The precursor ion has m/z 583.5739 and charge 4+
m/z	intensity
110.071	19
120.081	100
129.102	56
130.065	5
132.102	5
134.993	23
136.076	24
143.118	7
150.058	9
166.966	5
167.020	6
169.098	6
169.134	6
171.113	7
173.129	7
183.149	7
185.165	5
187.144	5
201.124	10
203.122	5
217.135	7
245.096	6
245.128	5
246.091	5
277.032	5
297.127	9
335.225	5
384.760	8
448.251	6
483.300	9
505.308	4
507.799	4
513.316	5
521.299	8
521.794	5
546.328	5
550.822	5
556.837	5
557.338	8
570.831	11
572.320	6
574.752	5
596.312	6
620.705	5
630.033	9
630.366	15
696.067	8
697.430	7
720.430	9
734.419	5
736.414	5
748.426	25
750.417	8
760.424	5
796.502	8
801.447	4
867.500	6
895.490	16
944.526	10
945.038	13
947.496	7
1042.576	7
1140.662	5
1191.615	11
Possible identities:
1) DLRKLAVNMVPFPRLHFFM 0.99
Modified residues: none | Elemental formula: C110H171N29O23S2 | Calculated mass: 2330.2544 Da | Explained intensity: 43% | Bond coverage: 9 of 18 | Neutral mass: 2330.266 Da | Order not fixed by the main ion series: D1-K4, L5-A6, N8-M9, P11-F12, P13-H16
Assignments: [(120.08, "Imm-F"), (748.43, "int(PFPRLH)"), (110.07, "Imm-H"), (630.37, "b16^3+i"), (570.83, "b10^2"), (1191.62, "y9"), (944.53, "b16^2"), (201.12, "a2"), (150.06, "y1"), (297.13, "y2"), (630.03, "b16^3"), (521.30, "b9^2"), (796.50, "b7"), (947.50, "y7"), (697.43, "b6"), (867.50, "b15-17^2"), (596.31, "y9^2"), (1140.66, "b10"), (513.32, "b4")]

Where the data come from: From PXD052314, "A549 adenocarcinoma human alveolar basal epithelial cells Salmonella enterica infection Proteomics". Organisms in this study: Escherichia coli and Homo sapiens. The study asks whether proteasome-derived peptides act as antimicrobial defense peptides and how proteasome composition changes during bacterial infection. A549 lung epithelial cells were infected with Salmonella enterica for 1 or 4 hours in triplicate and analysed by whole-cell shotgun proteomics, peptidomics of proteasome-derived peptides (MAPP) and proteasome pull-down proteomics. The sample: strain: A549; material: cells. No enzymatic digestion preceded the measurement of these peptides. Instrument and fragmentation method: Orbitrap Exploris 480, HCD.